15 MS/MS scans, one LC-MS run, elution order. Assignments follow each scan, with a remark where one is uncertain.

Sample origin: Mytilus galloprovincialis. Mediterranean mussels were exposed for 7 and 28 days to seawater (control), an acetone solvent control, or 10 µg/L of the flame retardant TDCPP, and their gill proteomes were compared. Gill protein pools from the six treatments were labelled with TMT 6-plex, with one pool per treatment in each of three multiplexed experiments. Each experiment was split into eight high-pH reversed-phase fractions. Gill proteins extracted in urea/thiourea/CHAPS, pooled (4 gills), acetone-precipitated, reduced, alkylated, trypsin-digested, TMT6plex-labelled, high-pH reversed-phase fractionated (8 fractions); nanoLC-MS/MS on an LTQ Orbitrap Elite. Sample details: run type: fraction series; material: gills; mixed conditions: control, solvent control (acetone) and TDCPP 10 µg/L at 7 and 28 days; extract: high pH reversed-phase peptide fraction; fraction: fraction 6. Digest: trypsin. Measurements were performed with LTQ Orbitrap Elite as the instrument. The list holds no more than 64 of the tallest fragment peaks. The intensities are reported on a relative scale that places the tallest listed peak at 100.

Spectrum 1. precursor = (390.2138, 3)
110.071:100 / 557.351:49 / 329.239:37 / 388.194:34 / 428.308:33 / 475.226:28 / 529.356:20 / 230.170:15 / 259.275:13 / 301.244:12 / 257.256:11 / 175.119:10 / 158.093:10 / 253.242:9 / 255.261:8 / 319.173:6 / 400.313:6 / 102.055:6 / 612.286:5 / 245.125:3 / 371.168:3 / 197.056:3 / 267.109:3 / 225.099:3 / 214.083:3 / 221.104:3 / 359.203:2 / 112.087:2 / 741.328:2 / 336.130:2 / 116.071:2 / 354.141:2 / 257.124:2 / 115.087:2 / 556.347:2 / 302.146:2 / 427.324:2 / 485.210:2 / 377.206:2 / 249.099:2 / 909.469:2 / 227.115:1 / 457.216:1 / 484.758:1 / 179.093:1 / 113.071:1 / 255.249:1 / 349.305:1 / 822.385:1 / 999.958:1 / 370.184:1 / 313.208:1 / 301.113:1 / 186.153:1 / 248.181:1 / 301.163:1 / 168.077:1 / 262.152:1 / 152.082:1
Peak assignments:
- 102.055: immonium E
- 110.071: immonium H
- 112.087: immonium R-NH3
- 158.093: y1-NH3
- 175.119: y1
- 214.083: int SS[-18.0106]G
- 225.099: int HS
- 230.170: tag ion
- 245.125: y2-NH3
- 249.099: int EH-H2O
- 262.152: y2
- 267.109: int EH
- 301.113: int SS[-18.0106]GS
- 301.163: y3-H2O
- 301.244: a1
- 302.146: y3-NH3
- 319.173: y3
- 329.239: b1
- 336.130: int EHS-H2O
- 354.141: int EHS
- 370.184: y4-H2O
- 371.168: y7^2
- 388.194: y4
- 400.313: a2
- 428.308: b2
- 457.216: y5-H2O
- 475.226: y5
- 529.356: a3
- 557.351: b3
- 612.286: y6
- 741.328: y7
- 822.385: y8-H2O
Proposed peptides: {"[+229.1629]-VVEHSS[-18.0106]GSR": "very likely, 90%"}
Mass error: -0.3 ppm; Order taken from the database: none

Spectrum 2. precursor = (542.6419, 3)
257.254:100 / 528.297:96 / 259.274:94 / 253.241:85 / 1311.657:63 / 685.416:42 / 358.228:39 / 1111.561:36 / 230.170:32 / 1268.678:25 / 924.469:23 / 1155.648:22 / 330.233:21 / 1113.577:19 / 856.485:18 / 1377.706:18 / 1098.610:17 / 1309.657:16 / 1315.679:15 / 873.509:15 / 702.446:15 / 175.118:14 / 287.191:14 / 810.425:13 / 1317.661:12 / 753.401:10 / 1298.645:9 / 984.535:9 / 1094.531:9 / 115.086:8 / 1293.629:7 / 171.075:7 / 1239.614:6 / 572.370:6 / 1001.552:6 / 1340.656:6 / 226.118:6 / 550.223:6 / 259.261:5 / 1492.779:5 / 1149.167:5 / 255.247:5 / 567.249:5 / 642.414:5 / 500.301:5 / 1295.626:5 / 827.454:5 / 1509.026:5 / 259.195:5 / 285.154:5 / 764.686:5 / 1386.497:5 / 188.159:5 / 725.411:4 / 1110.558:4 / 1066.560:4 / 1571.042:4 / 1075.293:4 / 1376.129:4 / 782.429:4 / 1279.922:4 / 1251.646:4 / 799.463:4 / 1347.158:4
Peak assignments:
- 175.118: y1
- 230.170: tag ion
- 259.195: a1
- 287.191: b1
- 330.233: a2
- 358.228: b2
- 500.301: a4
- 528.297: b4
- 567.249: int P[+15.9949]GPQGN
- 572.370: y3-NH3
- 685.416: y4-NH3
- 702.446: y4
- 725.411: a6
- 753.401: b6
- 782.429: a7
- 799.463: y5-NH3
- 810.425: b7
- 856.485: y6-NH3
- 873.509: y6
- 924.469: b8
- 984.535: y7-NH3
- 1001.552: y7
- 1094.531: b10
- 1098.610: y8
- 1155.648: y9
- 1251.646: y10-NH3
- 1268.678: y10
Proposed peptides: {"[+229.1629]-GAP[+15.9949]GPQGNP[+15.9949]GK[+229.1629]R": "likely, 75%", "something unlisted": "long shot, 25%"}

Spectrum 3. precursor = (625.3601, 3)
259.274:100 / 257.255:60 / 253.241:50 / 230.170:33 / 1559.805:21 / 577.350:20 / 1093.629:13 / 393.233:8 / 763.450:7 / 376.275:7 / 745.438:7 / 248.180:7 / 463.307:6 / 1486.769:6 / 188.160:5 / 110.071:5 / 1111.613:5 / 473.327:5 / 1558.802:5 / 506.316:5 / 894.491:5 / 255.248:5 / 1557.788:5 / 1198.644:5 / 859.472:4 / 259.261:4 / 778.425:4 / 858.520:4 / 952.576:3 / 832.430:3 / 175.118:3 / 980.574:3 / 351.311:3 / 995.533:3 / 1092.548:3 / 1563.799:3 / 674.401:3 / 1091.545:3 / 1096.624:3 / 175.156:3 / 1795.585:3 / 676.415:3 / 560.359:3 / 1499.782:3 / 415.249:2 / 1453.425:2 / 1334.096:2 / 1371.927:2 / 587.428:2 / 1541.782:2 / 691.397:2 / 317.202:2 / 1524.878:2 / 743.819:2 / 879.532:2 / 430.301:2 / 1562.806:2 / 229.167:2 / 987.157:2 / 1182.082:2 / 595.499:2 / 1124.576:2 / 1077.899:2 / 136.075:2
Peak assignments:
- 136.075: immonium Y
- 230.170: tag ion
- 376.275: y1
- 463.307: y2
- 577.350: y3
- 587.428: b1
- 676.415: y4
- 745.438: y5-H2O
- 763.450: y5
- 879.532: b3
- 894.491: y6
- 980.574: b4
- 995.533: y7
- 1111.613: b5
- 1124.576: y8
- 1198.644: b6
Proposed peptides: {"[+229.1629]-K[+229.1629]YETMSVNSK[+229.1629]": "likely, 75%", "something unlisted": "long shot, 25%"}

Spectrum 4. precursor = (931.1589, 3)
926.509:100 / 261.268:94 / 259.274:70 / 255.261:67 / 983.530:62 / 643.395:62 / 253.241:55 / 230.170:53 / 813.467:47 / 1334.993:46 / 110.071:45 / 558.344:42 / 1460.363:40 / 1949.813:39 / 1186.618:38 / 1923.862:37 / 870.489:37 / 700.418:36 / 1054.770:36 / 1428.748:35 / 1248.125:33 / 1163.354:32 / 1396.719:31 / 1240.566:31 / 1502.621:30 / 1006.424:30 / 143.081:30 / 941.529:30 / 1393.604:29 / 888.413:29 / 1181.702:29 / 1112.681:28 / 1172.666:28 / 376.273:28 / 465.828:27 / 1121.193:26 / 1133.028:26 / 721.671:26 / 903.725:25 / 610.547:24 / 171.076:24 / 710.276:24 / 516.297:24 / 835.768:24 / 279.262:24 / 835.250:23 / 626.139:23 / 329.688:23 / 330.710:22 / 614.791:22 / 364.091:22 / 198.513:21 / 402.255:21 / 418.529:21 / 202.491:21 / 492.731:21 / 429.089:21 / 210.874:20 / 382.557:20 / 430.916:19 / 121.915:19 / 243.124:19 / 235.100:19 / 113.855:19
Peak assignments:
- 230.170: tag ion
- 376.273: y1
- 558.344: b3
- 643.395: y4
- 700.418: y5
- 813.467: b6
- 870.489: b7
- 926.509: y7
- 941.529: b8
- 983.530: y8
- 1186.618: b11
Proposed peptides: {"[+229.1629]-SIQGPTGATGSP[+15.9949]GVQGPAGP[+15.9949]P[+15.9949]GPP[+15.9949]GK[+229.1629]": "long shot, 35%", "something unlisted": "likely, 65%"}

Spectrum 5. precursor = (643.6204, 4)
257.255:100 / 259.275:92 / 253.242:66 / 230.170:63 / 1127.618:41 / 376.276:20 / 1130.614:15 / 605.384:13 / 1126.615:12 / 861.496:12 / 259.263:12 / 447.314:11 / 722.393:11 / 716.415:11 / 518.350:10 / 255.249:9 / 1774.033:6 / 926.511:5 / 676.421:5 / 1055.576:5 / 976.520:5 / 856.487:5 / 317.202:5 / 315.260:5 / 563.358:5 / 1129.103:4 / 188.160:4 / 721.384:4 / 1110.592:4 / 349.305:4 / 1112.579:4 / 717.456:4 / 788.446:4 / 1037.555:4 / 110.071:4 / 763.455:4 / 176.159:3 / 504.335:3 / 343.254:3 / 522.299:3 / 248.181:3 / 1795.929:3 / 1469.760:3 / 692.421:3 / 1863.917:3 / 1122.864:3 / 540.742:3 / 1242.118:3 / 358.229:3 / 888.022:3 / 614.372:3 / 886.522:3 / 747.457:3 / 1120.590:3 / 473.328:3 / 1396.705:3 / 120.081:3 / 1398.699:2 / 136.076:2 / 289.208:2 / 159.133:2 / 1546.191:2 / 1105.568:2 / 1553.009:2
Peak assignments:
- 136.076: immonium Y
- 230.170: tag ion
- 315.260: a1
- 343.254: b1
- 376.276: y1
- 447.314: y2
- 518.350: y3
- 605.384: y4
- 676.421: y5
- 747.457: y6
- 861.496: y8
- 976.520: y9
- 1105.568: y10
Proposed peptides: {"[+229.1629]-LMK[+229.1629]DYK[+229.1629]EN[+0.9840]GGAASAAK[+229.1629]": "very likely, 90%"}
Mass error: -1.0 ppm; Protein match: High mobility group protein B1 (MGAL_10B052836, A0A8B6BX65); Residues: 156-171; Order taken from the database: M2-K6

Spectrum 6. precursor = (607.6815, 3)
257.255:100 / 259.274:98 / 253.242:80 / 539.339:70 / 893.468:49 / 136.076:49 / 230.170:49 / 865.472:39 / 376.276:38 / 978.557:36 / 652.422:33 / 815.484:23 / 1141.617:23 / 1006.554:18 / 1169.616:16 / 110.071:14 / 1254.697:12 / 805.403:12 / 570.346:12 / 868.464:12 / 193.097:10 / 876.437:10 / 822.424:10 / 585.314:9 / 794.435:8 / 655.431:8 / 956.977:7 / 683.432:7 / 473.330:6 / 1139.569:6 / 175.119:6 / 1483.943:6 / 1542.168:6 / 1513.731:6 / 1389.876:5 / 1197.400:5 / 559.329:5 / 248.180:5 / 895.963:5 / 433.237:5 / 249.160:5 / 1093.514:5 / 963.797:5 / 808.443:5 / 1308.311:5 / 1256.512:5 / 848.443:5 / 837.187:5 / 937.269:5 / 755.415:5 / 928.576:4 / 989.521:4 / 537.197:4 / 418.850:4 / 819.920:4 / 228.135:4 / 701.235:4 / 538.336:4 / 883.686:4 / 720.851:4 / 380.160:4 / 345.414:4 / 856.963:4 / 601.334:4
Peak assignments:
- 136.076: immonium Y
- 230.170: tag ion
- 376.276: y1
- 539.339: y2
- 585.314: b7^2
- 652.422: y3
- 794.435: a4
- 805.403: b4-NH3
- 815.484: y4
- 822.424: b4
- 865.472: a5
- 876.437: b5-NH3
- 893.468: b5
- 928.576: y5
- 978.557: a6
- 989.521: b6-NH3
- 1006.554: b6
- 1141.617: a7
- 1169.616: b7
Proposed peptides: {"[+229.1629]-RE[+57.0215]SYAIYIYK[+229.1629]": "likely, 70%", "something unlisted": "long shot, 30%"}

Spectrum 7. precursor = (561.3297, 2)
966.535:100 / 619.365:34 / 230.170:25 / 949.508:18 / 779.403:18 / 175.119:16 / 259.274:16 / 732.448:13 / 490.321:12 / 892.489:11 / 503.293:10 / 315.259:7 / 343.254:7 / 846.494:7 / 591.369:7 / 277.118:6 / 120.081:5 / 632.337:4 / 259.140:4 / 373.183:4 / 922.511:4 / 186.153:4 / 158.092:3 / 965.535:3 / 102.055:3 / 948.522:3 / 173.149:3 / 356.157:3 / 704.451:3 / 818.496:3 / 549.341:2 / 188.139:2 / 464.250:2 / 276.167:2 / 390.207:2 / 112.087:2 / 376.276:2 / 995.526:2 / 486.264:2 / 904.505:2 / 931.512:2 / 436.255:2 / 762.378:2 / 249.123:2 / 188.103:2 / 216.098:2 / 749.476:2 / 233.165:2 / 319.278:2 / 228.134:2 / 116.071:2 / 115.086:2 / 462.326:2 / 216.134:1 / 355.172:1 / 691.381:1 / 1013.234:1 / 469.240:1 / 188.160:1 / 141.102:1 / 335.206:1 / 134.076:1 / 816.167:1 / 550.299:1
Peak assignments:
- 112.087: immonium R-NH3
- 120.081: immonium F
- 158.092: y1-NH3
- 175.119: y1
- 230.170: tag ion
- 315.259: a1
- 343.254: b1
- 373.183: y3-NH3
- 390.207: y3
- 462.326: a2
- 486.264: y4-NH3
- 490.321: b2
- 503.293: y4
- 591.369: a3
- 619.365: b3
- 632.337: y5
- 704.451: a4
- 732.448: b4
- 762.378: y6-NH3
- 779.403: y6
Proposed peptides: {"[+229.1629]-IFQ[+0.9840]LSQR": "near certain, 99%"}
Mass error: +0.4 ppm; Order taken from the database: S5-Q6

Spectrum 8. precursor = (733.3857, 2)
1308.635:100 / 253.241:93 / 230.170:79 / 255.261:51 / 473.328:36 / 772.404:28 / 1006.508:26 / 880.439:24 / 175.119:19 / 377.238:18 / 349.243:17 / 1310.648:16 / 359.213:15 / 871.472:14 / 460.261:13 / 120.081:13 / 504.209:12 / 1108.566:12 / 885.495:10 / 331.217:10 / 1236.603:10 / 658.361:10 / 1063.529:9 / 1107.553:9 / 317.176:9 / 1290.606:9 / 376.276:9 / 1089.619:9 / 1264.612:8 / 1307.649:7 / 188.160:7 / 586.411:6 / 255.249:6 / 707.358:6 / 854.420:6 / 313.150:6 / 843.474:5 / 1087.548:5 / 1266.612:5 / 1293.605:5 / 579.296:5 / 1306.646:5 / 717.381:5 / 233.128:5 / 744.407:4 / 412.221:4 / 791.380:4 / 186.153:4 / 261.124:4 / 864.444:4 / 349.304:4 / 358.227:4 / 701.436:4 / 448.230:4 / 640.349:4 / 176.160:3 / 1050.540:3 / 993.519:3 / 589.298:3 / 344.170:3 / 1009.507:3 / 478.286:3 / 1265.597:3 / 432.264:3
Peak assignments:
- 120.081: immonium F
- 175.119: y1
- 230.170: tag ion
- 313.150: int PTN
- 331.217: a1
- 344.170: y2-NH3
- 359.213: b1
- 412.221: int PTNV
- 432.264: a2
- 448.230: y3
- 460.261: b2
- 640.349: b4-H2O
- 658.361: b4
- 744.407: a5
- 772.404: b5
- 791.380: y6-NH3
- 843.474: a6
- 871.472: b6
- 1006.508: y8
- 1107.553: y9
- 1108.566: y9 M+1
Proposed peptides: {"[+229.1629]-ETPTNVFSWR": "likely, 75%", "something unlisted": "long shot, 25%"}

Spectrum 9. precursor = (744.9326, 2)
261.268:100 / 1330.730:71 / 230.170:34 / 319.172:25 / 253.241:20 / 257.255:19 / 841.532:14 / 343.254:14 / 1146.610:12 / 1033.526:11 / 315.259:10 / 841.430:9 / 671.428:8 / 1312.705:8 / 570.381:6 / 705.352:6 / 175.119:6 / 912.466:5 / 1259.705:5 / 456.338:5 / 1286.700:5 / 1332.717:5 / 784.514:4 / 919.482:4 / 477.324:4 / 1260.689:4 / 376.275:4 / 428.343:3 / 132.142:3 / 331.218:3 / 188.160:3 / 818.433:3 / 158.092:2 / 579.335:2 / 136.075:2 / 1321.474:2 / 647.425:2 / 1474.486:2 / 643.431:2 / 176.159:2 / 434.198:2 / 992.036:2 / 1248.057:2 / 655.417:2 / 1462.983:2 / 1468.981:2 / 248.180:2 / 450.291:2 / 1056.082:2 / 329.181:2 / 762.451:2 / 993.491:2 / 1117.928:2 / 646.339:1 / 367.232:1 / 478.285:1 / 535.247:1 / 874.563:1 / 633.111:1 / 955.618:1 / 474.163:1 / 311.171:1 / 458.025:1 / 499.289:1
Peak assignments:
- 230.170: tag ion
- 331.218: b1
- 376.275: y1
- 450.291: a2
- 477.324: y2
- 478.285: b2
- 579.335: b3
- 647.425: y4
- 762.451: y5
- 841.430: b5
- 912.466: b6
Proposed peptides: {"[+229.1629]-TFTFDAVTK[+229.1629] via the M+1 peak": "very likely, 90%"}
Protein match: Androglobin (MGAL_10B065436, A0A8B6EPP0); Residues: 1004-1012; Order taken from the database: none

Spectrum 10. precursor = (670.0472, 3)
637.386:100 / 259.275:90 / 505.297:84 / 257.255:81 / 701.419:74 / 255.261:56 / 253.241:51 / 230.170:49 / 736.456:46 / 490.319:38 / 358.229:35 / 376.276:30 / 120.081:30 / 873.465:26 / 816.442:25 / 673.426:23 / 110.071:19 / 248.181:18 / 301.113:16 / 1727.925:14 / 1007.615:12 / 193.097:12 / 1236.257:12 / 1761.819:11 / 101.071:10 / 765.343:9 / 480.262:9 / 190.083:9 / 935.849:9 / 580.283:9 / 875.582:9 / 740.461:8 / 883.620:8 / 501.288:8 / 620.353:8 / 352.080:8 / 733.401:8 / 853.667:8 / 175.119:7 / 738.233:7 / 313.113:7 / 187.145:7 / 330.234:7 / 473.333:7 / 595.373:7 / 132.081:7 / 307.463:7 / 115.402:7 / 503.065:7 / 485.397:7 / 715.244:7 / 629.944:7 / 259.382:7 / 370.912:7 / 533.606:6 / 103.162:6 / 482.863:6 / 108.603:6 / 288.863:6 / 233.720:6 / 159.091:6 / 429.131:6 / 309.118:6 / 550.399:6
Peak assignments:
- 101.071: immonium Q
- 120.081: immonium F
- 230.170: tag ion
- 301.113: int N[+0.9840]GQ
- 330.234: a1
- 358.229: b1
- 376.276: y1
- 490.319: y2
- 505.297: b2
- 637.386: y3
- 673.426: a4
- 701.419: b4
- 736.456: y4
- 816.442: b5
- 873.465: b6
- 1007.615: y7
Proposed peptides: {"[+229.1629]-QFPVN[+0.9840]GQGTLVFNK[+229.1629]": "very likely, 90%"}
Mass error: +0.1 ppm; Protein match: Cysteine dioxygenase (MGAL_10B022145, A0A8B6HPZ2); Residues: 31-44; Order taken from the database: P3-V4, G8-L10

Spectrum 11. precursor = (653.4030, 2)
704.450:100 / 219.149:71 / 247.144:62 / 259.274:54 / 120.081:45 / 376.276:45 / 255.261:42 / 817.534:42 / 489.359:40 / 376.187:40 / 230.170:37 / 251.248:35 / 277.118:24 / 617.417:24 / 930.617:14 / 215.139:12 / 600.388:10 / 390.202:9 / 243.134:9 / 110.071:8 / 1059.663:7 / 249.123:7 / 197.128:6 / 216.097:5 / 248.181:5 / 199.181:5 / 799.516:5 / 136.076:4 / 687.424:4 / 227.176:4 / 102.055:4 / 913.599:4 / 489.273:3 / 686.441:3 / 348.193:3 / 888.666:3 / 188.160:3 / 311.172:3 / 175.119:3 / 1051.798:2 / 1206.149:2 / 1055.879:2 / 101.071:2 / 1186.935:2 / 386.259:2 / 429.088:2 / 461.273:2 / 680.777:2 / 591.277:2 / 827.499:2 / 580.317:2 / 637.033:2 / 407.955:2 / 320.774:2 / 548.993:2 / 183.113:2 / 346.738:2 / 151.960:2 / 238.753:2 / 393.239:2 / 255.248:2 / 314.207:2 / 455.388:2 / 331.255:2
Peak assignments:
- 101.071: immonium Q
- 102.055: immonium E
- 120.081: immonium F
- 199.181: int LL-CO
- 215.139: int EL-CO
- 216.097: int SQ
- 219.149: a2
- 227.176: int LL
- 230.170: tag ion
- 243.134: int EL
- 247.144: b2
- 249.123: int FE-CO
- 277.118: int FE
- 314.207: int LLS
- 348.193: a3
- 376.187: b3
- 376.276: y1
- 390.202: int FEL
- 461.273: a4
- 489.273: b4
- 489.359: y2
- 600.388: y3-NH3
- 617.417: y3
- 686.441: y4-H2O
- 687.424: y4-NH3
- 704.450: y4
- 799.516: y5-H2O
- 817.534: y5
- 913.599: y6-NH3
- 930.617: y6
- 1059.663: y7
Proposed peptides: {"VFELLSQLK[+229.1629]": "near certain, 99%"}
Mass error: +0.6 ppm; Protein match: Acidic leucine-rich nuclear phosphoprotein 32 family member A/C/D (MGAL_10B035615, A0A8B6EAG8); Residues: 44-52; Order taken from the database: V1-F2

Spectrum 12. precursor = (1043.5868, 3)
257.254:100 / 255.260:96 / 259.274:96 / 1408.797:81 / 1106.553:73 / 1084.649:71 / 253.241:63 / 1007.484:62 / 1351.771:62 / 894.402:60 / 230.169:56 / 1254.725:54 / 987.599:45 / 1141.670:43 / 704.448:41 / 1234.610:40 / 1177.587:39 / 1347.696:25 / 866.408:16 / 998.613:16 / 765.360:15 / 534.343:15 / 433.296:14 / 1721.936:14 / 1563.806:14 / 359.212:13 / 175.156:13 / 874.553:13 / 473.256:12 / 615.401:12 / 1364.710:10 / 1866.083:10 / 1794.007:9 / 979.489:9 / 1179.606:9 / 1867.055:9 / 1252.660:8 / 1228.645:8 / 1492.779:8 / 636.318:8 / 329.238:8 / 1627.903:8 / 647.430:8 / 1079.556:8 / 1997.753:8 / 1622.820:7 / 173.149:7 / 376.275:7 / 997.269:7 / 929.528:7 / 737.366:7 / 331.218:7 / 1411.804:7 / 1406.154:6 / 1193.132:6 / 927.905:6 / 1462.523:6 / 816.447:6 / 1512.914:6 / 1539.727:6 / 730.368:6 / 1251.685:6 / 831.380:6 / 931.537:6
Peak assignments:
- 230.169: tag ion
- 331.218: a1
- 359.212: b1
- 376.275: y1
- 433.296: y2
- 473.256: b2
- 534.343: y3
- 636.318: b3
- 647.430: y4
- 704.448: y5
- 737.366: a4
- 765.360: b4
- 866.408: a5
- 874.553: y7
- 894.402: b5
- 979.489: a6
- 987.599: y8
- 1007.484: b6
- 1084.649: y9
- 1106.553: b7
- 1141.670: y10
- 1177.587: b8
- 1234.610: b9
- 1254.725: y11
- 1347.696: b10
Proposed peptides: {"[+229.1629]-ENYEELVAGLK[+229.1629]GP[+15.9949]P[+15.9949]GPP[+15.9949]GIGLTGK[+229.1629]": "toss-up, 55%", "something unlisted": "toss-up, 45%"}

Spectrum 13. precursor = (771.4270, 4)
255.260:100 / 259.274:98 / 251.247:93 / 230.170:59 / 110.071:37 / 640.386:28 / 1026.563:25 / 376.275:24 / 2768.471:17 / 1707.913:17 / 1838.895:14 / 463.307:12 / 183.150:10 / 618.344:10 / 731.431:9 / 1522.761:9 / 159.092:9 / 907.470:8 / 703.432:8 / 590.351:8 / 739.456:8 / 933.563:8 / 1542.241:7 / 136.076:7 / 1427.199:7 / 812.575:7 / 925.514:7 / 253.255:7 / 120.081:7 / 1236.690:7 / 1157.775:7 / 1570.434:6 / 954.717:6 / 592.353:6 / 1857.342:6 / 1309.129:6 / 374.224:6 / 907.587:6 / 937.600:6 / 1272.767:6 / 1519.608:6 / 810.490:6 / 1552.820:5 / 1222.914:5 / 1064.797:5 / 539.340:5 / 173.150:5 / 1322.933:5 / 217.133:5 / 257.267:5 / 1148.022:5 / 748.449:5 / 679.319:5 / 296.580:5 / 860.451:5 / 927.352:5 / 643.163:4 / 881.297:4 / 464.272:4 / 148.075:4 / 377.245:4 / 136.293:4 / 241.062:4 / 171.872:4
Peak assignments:
- 110.071: immonium H
- 136.076: immonium Y
- 159.092: immonium W
- 230.170: tag ion
- 376.275: y1
- 539.340: y2
- 640.386: y3
- 739.456: y4
- 810.490: y5
- 925.514: y6
- 1026.563: y7
- 1236.690: y9
- 1707.913: b13
Proposed peptides: {"[+229.1629]-GIPRPDVTWILDDHPITDAVTYK[+229.1629] via the M+2 peak": "very likely, 90%"}
Protein match: Ig-like domain-containing protein (MGAL_10B046470, A0A8B6D9M4); Residues: 1019-1041; Order taken from the database: G1-D13, P15-I16

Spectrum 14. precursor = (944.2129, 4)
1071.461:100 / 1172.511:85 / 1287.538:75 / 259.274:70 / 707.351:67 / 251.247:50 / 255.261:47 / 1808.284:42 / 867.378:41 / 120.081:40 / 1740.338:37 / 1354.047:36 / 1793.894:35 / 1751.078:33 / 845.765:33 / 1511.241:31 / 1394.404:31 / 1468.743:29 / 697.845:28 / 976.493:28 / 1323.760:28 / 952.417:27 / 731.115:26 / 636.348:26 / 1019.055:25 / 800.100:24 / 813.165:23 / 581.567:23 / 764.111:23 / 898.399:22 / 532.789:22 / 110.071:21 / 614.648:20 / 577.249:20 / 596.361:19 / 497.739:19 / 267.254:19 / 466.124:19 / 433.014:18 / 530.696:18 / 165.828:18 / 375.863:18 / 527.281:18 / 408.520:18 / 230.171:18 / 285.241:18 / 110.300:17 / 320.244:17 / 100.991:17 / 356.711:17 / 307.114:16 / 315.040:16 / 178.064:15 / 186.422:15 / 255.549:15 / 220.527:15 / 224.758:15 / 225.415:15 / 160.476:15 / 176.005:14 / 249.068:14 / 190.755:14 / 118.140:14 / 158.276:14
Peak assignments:
- 120.081: immonium F
- 230.171: tag ion
- 636.348: int DYK[+229.1629]
- 707.351: y6
- 867.378: y7
- 976.493: b6
- 1019.055: b13-NH3^2
- 1071.461: y9
- 1172.511: y10
- 1287.538: y11
- 1468.743: b10
- 1740.338: b26-H2O^2
Proposed peptides: {"[+229.1629]-RVDFDNITDYK[+229.1629]EVFDGIDTGFC[+57.0215]C[+57.0215]LGTTR via the M+1 peak": "very likely, 85%", "something unlisted": "long shot, 15%"}
Protein match: Protein HTATIP2 (MGAL_10B054759, A0A8B6GB52); Residues: 58-85; Order taken from the database: R1-N6, I7-Y10, K11-I17, G20-F21, C23-R28

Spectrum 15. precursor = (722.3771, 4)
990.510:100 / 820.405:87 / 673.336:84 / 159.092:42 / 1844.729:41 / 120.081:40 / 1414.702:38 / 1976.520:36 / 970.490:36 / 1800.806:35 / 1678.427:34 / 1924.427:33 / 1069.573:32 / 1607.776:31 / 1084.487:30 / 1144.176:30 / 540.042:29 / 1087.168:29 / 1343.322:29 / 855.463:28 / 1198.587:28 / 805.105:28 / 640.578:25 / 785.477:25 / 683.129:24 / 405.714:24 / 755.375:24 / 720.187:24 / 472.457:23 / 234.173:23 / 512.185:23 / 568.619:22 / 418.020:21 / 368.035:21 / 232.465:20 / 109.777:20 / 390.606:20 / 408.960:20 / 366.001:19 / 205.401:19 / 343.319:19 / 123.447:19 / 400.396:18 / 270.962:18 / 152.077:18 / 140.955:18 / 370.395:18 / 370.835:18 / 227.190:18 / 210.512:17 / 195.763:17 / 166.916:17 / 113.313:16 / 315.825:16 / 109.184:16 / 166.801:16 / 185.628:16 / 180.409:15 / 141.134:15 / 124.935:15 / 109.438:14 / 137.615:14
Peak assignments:
- 120.081: immonium F
- 159.092: immonium W
- 673.336: b5
- 820.405: b6
- 855.463: y7
- 970.490: y8
- 990.510: b8
- 1069.573: y9
- 1198.587: y10
Proposed peptides: {"[+229.1629]-SPGSDFLGILAWTNEVDLETVHTR": "very likely, 90%"}
Mass error: +1.1 ppm; Protein match: Uncharacterized protein (MGAL_10B077028, A0A8B6EEE8); Residues: 19-42; Order taken from the database: S1-D5, L7-G8, I9-N14, L18-R24